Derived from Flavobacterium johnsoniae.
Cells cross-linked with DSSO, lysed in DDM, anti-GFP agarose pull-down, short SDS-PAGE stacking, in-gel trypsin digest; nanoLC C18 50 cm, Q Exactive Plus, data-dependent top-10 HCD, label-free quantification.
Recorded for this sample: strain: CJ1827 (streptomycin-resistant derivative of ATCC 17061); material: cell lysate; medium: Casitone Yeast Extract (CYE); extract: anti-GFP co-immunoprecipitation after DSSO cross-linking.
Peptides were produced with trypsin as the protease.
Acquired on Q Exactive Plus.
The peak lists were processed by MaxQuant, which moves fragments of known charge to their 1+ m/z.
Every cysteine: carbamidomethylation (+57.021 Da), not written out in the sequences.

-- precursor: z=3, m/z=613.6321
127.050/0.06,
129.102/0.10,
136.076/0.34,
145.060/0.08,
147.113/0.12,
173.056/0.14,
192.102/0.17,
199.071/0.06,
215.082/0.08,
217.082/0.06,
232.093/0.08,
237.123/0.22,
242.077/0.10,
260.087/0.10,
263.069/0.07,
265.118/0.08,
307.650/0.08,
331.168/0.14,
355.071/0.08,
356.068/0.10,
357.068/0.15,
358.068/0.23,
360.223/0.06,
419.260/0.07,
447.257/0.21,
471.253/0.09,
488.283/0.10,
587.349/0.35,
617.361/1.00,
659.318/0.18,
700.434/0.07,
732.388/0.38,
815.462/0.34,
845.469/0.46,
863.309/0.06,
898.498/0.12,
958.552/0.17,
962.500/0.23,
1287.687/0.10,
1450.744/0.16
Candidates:
1. DGSEYNGGTILDPTSGKK: confident
Modified residues: none | Elemental formula: C77H123N21O31 | Calculated monoisotopic mass: 1837.8694 Da | Precursor mass error: +2.8 ppm | Intensity explained: 54% | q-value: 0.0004 | Neutral mass: 1837.874 Da | Stretches of unproven order: D1-G2, N6-T9, P13-T14, S15-K17
What each peak is:
127.050/0.06 ?,
129.102/0.10 y_1-H2O,
136.076/0.34 immonium Y,
145.060/0.08 a_2,
147.113/0.12 y_1,
173.056/0.14 b_2,
192.102/0.17 ?,
199.071/0.06 SE-H2O internal,
215.082/0.08 ?,
217.082/0.06 SE internal,
232.093/0.08 a_3,
237.123/0.22 ?,
242.077/0.10 b_3-H2O,
260.087/0.10 b_3,
263.069/0.07 ?,
265.118/0.08 ?,
307.650/0.08 ?,
331.168/0.14 ?,
355.071/0.08 ?,
356.068/0.10 ?,
357.068/0.15 ?,
358.068/0.23 ?,
360.223/0.06 ?,
419.260/0.07 y_4,
447.257/0.21 ?,
471.253/0.09 PTSGK internal,
488.283/0.10 ?,
587.349/0.35 ?,
617.361/1.00 y_6,
659.318/0.18 ?,
700.434/0.07 ?,
732.388/0.38 y_7,
815.462/0.34 ?,
845.469/0.46 y_8,
863.309/0.06 b_9-H2O,
898.498/0.12 ?,
958.552/0.17 y_9,
962.500/0.23 ?,
1287.687/0.10 y_13,
1450.744/0.16 y_14